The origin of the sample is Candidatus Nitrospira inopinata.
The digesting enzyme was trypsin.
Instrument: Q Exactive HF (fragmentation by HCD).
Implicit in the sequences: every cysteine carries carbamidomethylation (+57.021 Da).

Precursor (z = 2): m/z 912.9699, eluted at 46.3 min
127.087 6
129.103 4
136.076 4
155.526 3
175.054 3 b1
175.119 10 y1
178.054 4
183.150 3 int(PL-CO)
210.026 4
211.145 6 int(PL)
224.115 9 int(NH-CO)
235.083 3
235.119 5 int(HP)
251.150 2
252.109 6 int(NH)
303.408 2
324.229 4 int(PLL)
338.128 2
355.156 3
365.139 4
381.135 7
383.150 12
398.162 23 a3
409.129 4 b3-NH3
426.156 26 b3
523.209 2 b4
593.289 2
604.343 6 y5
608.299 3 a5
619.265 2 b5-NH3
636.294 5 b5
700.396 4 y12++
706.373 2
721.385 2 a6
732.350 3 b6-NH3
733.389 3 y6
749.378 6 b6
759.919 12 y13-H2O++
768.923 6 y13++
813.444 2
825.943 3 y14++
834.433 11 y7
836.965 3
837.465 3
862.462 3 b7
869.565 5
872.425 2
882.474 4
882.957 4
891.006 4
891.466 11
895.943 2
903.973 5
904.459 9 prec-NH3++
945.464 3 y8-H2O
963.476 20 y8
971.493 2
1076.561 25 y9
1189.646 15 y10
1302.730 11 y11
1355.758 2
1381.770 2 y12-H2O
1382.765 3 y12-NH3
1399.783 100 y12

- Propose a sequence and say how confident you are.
  (+43.01)-MNHPLLIETETLQSR 0.90

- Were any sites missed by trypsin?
  No, none.

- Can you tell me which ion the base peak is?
  The signal at m/z 1399.783 is annotated y12: the last 12 residues (PLLIETETLQSR), charge 1+.

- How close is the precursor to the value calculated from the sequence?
  Calc. m/z 912.9673, error +2.9 ppm.